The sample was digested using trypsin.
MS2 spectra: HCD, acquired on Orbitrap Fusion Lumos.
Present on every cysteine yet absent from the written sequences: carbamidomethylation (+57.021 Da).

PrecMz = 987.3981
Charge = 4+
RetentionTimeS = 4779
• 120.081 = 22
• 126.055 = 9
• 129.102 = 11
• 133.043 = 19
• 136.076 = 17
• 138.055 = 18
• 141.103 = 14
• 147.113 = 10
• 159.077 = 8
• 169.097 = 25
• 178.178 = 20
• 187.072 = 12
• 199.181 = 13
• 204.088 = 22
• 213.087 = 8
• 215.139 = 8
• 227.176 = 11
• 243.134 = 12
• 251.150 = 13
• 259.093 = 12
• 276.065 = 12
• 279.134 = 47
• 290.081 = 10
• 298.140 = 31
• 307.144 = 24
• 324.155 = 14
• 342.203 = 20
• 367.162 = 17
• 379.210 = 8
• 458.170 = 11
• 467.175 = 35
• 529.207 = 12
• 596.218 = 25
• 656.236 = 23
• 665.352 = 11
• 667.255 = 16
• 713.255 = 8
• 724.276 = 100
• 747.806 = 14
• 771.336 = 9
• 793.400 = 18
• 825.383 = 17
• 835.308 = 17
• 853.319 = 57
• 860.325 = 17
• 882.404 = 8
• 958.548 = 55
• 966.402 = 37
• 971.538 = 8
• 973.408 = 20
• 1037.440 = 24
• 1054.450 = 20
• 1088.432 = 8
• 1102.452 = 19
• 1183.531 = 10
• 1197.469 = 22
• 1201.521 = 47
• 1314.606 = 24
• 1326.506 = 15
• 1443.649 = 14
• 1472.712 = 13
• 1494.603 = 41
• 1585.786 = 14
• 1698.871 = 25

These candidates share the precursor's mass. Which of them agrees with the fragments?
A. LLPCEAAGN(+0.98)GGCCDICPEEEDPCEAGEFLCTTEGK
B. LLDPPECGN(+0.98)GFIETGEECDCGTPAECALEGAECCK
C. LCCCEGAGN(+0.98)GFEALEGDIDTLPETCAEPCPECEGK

Best fit: B

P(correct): 95%
Peaks accounted for: 120.081 -> immonium F, 129.102 -> y1-H2O, 133.043 -> immonium C(cam), 141.103 -> int PA-CO, 147.113 -> y1, 159.077 -> int TG, 169.097 -> int PA, 187.072 -> int GE, 199.181 -> a2, 213.087 -> int DP, 215.139 -> int IE-CO, 227.176 -> b2, 243.134 -> int IE, 259.093 -> int EE, 276.065 -> int CD, 290.081 -> int EC, 298.140 -> int PAE, 307.144 -> y2, 324.155 -> int PPE, 342.203 -> b3, 458.170 -> int PAEC, 467.175 -> y3, 529.207 -> int PAECA, 596.218 -> y4, 656.236 -> int PPECGN(+0.98), 665.352 -> b6, 667.255 -> y5, 724.276 -> y6, 747.806 -> y13²⁺, 825.383 -> b7, 835.308 -> y7-H2O, 853.319 -> y7, 882.404 -> b8, 966.402 -> y8, 1037.440 -> y9, 1054.450 -> b10, 1197.469 -> y10, 1201.521 -> b11, 1314.606 -> b12, 1326.506 -> y11, 1443.649 -> b13, 1494.603 -> y13